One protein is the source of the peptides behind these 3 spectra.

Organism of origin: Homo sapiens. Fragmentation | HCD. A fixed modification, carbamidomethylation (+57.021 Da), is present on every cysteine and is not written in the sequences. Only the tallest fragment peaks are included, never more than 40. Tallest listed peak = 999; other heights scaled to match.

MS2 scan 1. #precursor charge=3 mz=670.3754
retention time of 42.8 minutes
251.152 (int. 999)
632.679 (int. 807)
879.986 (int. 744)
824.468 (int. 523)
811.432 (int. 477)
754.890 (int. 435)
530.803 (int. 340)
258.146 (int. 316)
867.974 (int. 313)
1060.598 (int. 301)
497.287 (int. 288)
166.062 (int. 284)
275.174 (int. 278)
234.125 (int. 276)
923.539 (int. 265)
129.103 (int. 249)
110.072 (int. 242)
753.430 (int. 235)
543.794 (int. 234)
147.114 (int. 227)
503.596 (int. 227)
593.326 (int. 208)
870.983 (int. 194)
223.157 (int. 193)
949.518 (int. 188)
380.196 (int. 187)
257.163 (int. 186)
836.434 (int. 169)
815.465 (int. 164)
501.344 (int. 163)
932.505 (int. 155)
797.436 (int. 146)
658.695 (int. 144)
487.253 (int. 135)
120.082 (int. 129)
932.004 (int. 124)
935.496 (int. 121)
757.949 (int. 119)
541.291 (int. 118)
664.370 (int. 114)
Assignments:
| m/z | ion |
|---|---|
| 147.114 | y1 |
| 275.174 | y2 |
| 501.344 | y4 |
| 753.430 | y6 |
| 824.468 | y7 |
| 923.539 | y8 |
| 1060.598 | y9 |
| 530.803 | y9++ |
| 757.949 | y13++ |
| 815.465 | y14++ |
| 879.986 | y15++ |
| 632.679 | y16+++ |
| 251.152 | b2 |
| 380.196 | b3 |
| 949.518 | b8 |
| 543.794 | b9++ |
| 593.326 | b10++ |
| 754.890 | b13++ |
| 811.432 | b14++ |
| 867.974 | b15++ |
| 932.004 | b16++ |
| 129.103 | y1-H2O |
| 257.163 | y2-H2O |
| 258.146 | y2-NH3 |
| 870.983 | y15-H2O++ |
| 223.157 | a2 |
| 664.370 | precursor-H2O+++ |
| 110.072 | imm(H) |
| 932.505 | b16++ isotope |
Possible sequences: {"LHEDKNLVHVAHDLIQK": "confident"}

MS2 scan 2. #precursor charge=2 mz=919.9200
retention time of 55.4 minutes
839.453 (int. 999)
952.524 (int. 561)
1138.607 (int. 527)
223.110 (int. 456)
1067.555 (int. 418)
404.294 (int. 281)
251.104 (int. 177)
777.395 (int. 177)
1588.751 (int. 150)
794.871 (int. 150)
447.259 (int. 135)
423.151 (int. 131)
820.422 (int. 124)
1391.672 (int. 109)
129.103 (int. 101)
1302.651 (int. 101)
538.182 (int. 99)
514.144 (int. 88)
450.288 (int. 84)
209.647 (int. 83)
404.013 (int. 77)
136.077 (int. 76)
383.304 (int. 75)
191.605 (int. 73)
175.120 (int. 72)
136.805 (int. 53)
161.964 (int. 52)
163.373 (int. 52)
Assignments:
| m/z | ion |
|---|---|
| 175.120 | y1 |
| 450.288 | y3 |
| 839.453 | y6 |
| 952.524 | y7 |
| 1067.555 | y8 |
| 1138.607 | y9 |
| 1588.751 | y13 |
| 794.871 | y13++ |
| 251.104 | b2 |
| 423.151 | b4 |
| 538.182 | b5 |
| 223.110 | a2 |
| 136.077 | imm(Y) |
Possible sequences: {"SYGDDYADLPEYFKR": "confident"}

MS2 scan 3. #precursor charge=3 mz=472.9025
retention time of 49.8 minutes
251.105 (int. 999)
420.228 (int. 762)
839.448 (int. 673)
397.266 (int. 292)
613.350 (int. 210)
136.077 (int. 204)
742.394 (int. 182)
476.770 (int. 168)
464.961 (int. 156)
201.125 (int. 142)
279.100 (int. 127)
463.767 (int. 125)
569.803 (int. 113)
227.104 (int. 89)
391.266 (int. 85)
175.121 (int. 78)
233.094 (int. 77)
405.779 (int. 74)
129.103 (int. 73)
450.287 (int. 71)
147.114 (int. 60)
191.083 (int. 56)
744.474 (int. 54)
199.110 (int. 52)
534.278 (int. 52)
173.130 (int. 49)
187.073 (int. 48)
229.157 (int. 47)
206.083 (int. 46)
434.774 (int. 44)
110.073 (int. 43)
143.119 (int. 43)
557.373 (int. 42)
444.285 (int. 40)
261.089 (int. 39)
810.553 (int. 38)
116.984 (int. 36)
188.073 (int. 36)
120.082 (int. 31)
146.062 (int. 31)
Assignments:
| m/z | ion |
|---|---|
| 175.121 | y1 |
| 450.287 | y3 |
| 613.350 | y4 |
| 742.394 | y5 |
| 839.448 | y6 |
| 420.228 | y6++ |
| 476.770 | y7++ |
| 534.278 | y8++ |
| 569.803 | y9++ |
| 279.100 | b2 |
| 261.089 | b2-H2O |
| 251.105 | a2 |
| 187.073 | AD internal |
| 199.110 | PE-CO internal |
| 227.104 | PE internal |
| 120.082 | imm(F) |
| 136.077 | imm(Y) |
Possible sequences: {"DYADLPEYFKR": "confident"}

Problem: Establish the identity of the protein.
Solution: Protein FAM118B (FAM118B, Q9BPY3).

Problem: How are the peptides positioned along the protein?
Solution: LHEDKNLVHVAHDLIQK (94-110), SYGDDYADLPEYFKR (302-316), DYADLPEYFKR (306-316).

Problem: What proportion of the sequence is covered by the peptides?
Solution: The covered part amounts to 32 of 351 residues (9%).